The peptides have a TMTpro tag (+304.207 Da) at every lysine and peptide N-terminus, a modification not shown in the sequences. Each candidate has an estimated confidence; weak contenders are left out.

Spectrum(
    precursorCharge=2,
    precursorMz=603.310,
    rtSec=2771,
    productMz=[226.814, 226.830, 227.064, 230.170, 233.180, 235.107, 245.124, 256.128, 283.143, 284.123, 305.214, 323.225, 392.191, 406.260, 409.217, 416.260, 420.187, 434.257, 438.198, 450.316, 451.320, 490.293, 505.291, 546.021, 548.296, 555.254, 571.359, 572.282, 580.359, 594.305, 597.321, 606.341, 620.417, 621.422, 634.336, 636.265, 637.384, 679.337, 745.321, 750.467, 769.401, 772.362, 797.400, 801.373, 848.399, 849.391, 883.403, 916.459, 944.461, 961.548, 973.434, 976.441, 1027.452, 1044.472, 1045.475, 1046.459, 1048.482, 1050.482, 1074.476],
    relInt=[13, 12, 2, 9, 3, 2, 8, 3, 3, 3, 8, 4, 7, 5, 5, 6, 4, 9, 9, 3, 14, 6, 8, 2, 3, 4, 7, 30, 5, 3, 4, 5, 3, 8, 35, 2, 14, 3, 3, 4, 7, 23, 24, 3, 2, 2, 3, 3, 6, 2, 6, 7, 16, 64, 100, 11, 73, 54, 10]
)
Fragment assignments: 409.217 (y3 +FSR) | 572.282 (y4 +Y) | 772.362 (y6 +AE) | 434.257 (b1 +E) | 505.291 (b2 +A) | 634.336 (b3 +E) | 797.400 (b4 +Y) | 944.461 (b5 +F) | 245.124 (y2-NH3) | 392.191 (y3-NH3) | 555.254 (y4-NH3) | 406.260 (a1) | 606.341 (a3) | 769.401 (a4) | 594.305 (precursor-H2O^2) | 305.214 (tag ion)
Leading candidate: EAEYFSR
Match confidence: 0.98
Other possibilities: -
Molecular formula: C48[13C]7H81N11[15N]2O17
Calculated monoisotopic mass: 1204.6049 Da
Bond coverage: 5 of 6
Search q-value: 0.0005
Source protein: arsenite-transporting ATPase (Bd3762, Q6MH03)
Protein's organism: Bdellovibrio bacteriovorus
Measured neutral mass: 1204.605 Da
Residues whose order the peaks leave open: S6-R7

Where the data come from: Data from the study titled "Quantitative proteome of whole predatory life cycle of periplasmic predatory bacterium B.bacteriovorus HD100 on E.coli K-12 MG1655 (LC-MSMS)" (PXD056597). The sample was sourced from Bdellovibrio bacteriovorus HD100. The sample: strain: HD100 and K-12 MG1655; material: cell pellet; genotype: wild type; medium: Ca/HEPES buffer. The protease here was trypsin. Note that the instrument was Orbitrap Fusion Lumos.